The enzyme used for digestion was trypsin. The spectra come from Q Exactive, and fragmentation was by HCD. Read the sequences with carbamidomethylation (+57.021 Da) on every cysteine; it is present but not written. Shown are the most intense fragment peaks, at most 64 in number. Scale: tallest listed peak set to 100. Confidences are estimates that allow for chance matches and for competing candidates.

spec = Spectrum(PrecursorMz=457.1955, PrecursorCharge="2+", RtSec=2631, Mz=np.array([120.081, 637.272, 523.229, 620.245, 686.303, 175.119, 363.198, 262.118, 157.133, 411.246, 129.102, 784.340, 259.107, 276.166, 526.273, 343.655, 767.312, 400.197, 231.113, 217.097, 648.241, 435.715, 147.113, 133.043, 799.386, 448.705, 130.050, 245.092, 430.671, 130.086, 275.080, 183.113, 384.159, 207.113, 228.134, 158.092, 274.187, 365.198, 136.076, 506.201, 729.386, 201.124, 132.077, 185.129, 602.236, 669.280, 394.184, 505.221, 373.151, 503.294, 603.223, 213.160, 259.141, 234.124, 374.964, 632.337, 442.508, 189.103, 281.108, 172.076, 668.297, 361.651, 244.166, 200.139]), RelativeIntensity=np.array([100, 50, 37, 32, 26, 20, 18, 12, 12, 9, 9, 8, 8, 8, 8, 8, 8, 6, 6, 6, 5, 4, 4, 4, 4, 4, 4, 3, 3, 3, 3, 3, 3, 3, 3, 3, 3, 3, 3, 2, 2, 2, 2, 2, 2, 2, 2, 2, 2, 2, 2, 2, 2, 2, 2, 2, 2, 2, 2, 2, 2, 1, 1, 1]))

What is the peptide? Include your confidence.
[+42.0106]-SFNCSTR, probability 0.99

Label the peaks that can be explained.
175.119: y1, 276.166: y2, 363.198: y3, 523.229: y4, 262.118: y4^2+, 637.272: y5, 784.340: y6, 130.050: b1, 158.092: y1-NH3, 259.141: y2-NH3, 505.221: y4-H2O, 506.201: y4-NH3, 620.245: y5-NH3, 767.312: y6-NH3, 384.159: y6-NH3^2+, 259.107: b2-H2O, 373.151: b3-H2O, 275.080: NC internal, 120.081: immonium F, 133.043: immonium C(cam)

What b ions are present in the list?
b1.

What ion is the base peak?
m/z 120.081 is assigned as immonium F, that is, the immonium ion of phenylalanine.